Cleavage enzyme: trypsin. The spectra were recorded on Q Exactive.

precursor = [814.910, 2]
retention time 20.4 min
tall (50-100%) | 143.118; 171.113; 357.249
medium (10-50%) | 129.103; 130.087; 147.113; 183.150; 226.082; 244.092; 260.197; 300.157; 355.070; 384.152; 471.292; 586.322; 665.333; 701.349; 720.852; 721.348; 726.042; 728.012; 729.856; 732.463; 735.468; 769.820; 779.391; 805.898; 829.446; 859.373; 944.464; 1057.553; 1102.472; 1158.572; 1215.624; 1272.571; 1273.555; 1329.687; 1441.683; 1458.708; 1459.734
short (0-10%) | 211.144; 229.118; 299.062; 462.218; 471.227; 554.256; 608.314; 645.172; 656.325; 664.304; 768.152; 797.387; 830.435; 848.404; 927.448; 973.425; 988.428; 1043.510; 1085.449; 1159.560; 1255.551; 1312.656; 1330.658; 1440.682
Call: AVENGTLDKDDNPLK
Certainty: 99%
Modified residues: none; Bonds covered: 14 of 14; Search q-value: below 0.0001; Stretches of unproven order: none
Peak identities: 147.11 y1, 260.20 y2, 357.25 y3, 471.29 y4, 586.32 y5, 701.35 y6, 829.45 y7, 944.46 y8, 1057.55 y9, 1215.62 y11, 608.31 y11^2+, 665.33 y12^2+, 1458.71 y13, 729.86 y13^2+, 779.39 y14^2+, 171.11 b2, 300.16 b3, 471.23 b5, 1043.51 b10, 1272.57 b12, 129.10 y1-H2O, 130.09 y1-NH3, 927.45 y8-NH3, 656.33 y12-H2O^2+, 1440.68 y13-H2O, 1441.68 y13-NH3, 720.85 y13-H2O^2+, 721.35 y13-NH3^2+, 554.26 b6-H2O, 1255.55 b12-NH3, 143.12 a2, 805.90 parent-H2O^2+, 183.15 int PL-CO, 211.14 int PL, 226.08 int EN-H2O, 229.12 int VE, 244.09 int EN